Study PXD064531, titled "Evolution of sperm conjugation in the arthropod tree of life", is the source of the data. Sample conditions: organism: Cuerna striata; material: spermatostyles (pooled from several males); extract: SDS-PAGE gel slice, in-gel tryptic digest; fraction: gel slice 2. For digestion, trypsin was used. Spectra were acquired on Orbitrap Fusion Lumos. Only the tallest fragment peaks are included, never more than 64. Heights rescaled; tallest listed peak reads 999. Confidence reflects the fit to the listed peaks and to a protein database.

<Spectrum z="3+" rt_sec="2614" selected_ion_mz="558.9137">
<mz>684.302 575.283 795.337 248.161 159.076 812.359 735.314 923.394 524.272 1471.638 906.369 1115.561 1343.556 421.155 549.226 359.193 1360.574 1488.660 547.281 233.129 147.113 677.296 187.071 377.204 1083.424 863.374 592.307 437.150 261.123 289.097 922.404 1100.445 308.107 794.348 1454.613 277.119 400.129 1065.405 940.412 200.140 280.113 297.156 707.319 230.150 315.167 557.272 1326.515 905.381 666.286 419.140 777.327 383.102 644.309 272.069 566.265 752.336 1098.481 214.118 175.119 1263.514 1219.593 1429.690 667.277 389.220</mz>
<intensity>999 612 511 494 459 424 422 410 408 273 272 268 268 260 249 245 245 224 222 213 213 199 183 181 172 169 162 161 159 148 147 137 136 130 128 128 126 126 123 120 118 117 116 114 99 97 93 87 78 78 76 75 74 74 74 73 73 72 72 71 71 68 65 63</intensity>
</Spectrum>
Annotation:
  147.113 y1 +K
  248.161 y2 +T
  377.204 y3 +E
  524.272 y4 +F
  684.302 y5 +C[Carbamidomethyl]
  812.359 y6 +Q
  940.412 y7 +Q
  1100.445 y8 +C[Carbamidomethyl]
  1263.514 y9 +Y
  1360.574 y10 +P
  1488.660 y11 +K
  187.071 b2 +DA
  315.167 b3 +K
  575.283 b5 +PY
  735.314 b6 +C[Carbamidomethyl]
  863.374 b7 +Q
  230.150 y2-H2O
  359.193 y3-H2O
  666.286 y5-H2O
  667.277 y5-NH3
  794.348 y6-H2O
  795.337 y6-NH3
  922.404 y7-H2O
  923.394 y7-NH3
  1083.424 y8-NH3
  1471.638 y11-NH3
  297.156 b3-H2O
  557.272 b5-H2O
  159.076 a2
  707.319 a6
  200.140 internal-AK
  233.129 internal-PY-CO
  261.123 internal-PY
  277.119 internal-FE
  280.113 internal-C[Carbamidomethyl]F-CO
  289.097 internal-C[Carbamidomethyl]Q
  308.107 internal-C[Carbamidomethyl]F
  389.220 internal-KPY
  419.140 internal-C[Carbamidomethyl]FE-H2O
  421.155 internal-PYC[Carbamidomethyl]
  437.150 internal-C[Carbamidomethyl]FE
Peptide: DAKPYC[Carbamidomethyl]QQC[Carbamidomethyl]FETK (high)
Molecular formula: C71H107N19O24S2
Error: +0.9 ppm
Explained intensity: 76%
Cleavages seen: 11 of 12
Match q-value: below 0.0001
Measured neutral mass: 1673.719 Da
Stretches of unproven order: D1-A2